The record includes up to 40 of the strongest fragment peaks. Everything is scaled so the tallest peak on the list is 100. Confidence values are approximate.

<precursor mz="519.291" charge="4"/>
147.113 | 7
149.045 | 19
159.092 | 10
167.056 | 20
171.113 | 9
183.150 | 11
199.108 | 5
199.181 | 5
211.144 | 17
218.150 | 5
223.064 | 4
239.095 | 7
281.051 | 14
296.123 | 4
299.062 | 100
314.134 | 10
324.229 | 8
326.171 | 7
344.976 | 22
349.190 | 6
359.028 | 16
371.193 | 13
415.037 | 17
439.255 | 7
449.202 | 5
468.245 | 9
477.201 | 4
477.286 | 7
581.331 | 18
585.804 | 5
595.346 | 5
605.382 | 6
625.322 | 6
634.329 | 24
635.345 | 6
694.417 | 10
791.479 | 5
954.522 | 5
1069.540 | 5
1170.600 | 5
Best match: VGVDPLIIPTDYWKKMAK, probability 99%
Matched intensity: 38%; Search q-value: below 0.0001; Protein's organism: Equus caballus; Measured neutral mass: 2073.135 Da
Labelled peaks:
147.113 | 7 y1
149.045 | 19 none
159.092 | 10 imm. W
167.056 | 20 none
171.113 | 9 none
183.150 | 11 none
199.108 | 5 none
199.181 | 5 none
211.144 | 17 none
218.150 | 5 y2
223.064 | 4 none
239.095 | 7 none
281.051 | 14 none
296.123 | 4 internal-PTD-H2O
299.062 | 100 none
314.134 | 10 internal-PTD
324.229 | 8 internal-PLI
326.171 | 7 internal-DPL
344.976 | 22 none
349.190 | 6 y3
359.028 | 16 none
371.193 | 13 b4
415.037 | 17 none
439.255 | 7 internal-DPLI
449.202 | 5 none
468.245 | 9 b5
477.201 | 4 internal-PTDY
477.286 | 7 y4
581.331 | 18 b6
585.804 | 5 y9++
595.346 | 5 none
605.382 | 6 y5
625.322 | 6 y10-H2O++
634.329 | 24 y10++
635.345 | 6 none
694.417 | 10 b7
791.479 | 5 none
954.522 | 5 y7
1069.540 | 5 none
1170.600 | 5 y9

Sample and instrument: Sample from Equus caballus. The protease used was trypsin. Fragmentation technique: HCD.